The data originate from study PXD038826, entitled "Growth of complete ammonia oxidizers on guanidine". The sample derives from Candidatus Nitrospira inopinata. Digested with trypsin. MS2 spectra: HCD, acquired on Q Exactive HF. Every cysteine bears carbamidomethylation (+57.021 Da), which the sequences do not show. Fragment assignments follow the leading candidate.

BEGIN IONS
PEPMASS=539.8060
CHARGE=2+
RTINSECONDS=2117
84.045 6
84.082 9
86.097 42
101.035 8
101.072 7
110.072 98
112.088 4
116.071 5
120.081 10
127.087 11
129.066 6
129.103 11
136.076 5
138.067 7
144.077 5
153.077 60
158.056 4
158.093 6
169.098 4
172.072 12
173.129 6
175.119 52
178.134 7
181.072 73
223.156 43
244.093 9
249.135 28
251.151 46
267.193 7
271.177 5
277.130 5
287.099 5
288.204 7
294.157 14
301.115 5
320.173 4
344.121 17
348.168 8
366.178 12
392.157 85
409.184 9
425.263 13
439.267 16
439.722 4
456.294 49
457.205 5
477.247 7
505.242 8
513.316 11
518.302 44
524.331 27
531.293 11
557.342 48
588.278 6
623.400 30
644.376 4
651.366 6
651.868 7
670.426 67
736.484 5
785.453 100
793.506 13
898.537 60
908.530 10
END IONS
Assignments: 175.119 is y1 | 288.204 is y2 | 456.294 is y4 | 557.342 is y5 | 670.426 is y6 | 785.453 is y7 | 898.537 is y8 | 181.072 is b1 | 294.157 is b2 | 409.184 is b3 | 158.093 is y1-NH3 | 271.177 is y2-NH3 | 439.267 is y4-NH3 | 153.077 is a1 | 531.293 is prec-NH3²⁺ | 169.098 is internal PA | 86.097 is immonium L/I | 110.072 is immonium H | 112.088 is immonium R-NH3
Candidates, best first:
1. (carb)-HLDITPALR 90%
Mods: carbamylation on the N-terminus | Chemical formula: C47H79N15O14 | Theoretical neutral mass: 1077.5931 Da | Intensity explained: 55% | Bond coverage: 7 of 8 | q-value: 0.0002 | From protein: Ribosome hibernation promoting factor (yhbH, A0A0S4KRU4) | Measured neutral mass: 1077.597 Da